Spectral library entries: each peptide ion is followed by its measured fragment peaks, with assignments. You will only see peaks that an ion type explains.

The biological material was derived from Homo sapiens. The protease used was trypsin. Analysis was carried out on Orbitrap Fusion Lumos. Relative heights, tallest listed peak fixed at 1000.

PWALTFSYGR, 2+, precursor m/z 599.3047
120.080 121 <F immonium>
136.075 54 <Y immonium>
159.091 115 <W immonium>
175.118 83 <y_1>
232.140 38 <y_2>
256.144 447 <a_2>
258.122 38 <int(WA)>
284.139 461 <b_2>
355.176 284 <b_3>
440.266 36 <a_4>
468.256 35 <b_4>
482.235 73 <y_4>
629.303 154 <y_5>
730.351 400 <y_6>
843.435 425 <y_7>
896.462 50 <y_8-H2O>
914.471 1000 <y_8>
1100.550 351 <y_9>
Assignment confidence: very high, 99%